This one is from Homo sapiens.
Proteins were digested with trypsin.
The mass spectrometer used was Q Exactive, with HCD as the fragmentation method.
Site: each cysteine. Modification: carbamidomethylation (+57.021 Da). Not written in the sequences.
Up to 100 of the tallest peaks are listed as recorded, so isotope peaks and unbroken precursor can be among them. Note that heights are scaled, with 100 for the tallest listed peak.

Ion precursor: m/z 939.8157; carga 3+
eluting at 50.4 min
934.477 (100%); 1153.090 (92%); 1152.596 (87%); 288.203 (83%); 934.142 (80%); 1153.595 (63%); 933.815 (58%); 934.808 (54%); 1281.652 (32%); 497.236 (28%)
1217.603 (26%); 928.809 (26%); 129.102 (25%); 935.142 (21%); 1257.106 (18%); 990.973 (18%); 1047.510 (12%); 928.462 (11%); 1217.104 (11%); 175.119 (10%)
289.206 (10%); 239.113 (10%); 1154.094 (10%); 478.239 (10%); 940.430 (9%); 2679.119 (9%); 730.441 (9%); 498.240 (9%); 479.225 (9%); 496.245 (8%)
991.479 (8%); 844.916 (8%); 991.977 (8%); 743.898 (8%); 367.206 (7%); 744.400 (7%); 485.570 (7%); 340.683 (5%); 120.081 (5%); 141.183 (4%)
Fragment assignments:
175.12 y1
239.11 b2-H2O
288.20 y2
289.21 y2 isotope
367.21 b3-H2O
496.25 b4-H2O
497.24 b4-NH3
498.24 b4-NH3 isotope
730.44 y6
743.90 y13++
744.40 y13++ isotope
844.92 y15++
933.82 parent-H2O+++
934.14 parent-H2O+++ isotope
934.48 parent-H2O+++ 2nd isotope
934.81 parent-H2O+++ 3rd isotope
990.97 y17++
991.48 y17++ isotope
991.98 y17++ 2nd isotope
1047.51 y18++
1152.60 y20++
1153.09 y20++ isotope
1153.60 y20++ 2nd isotope
1154.09 y20++ 3rd isotope
1217.10 y21++
1217.60 y21++ isotope
1257.11 b22-NH3++
What it could be: {"QQKEPLIYESDRDGAIEDIITDLR": "90%"}
Chemical formula: C121H197N33O44; Intensity explained: 83%; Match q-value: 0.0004; Neutral mass: 2816.425 Da; Order taken from the database: Q1-K3, P5-L6, Y8-E9, S10-D11, R12-D18, I19-D22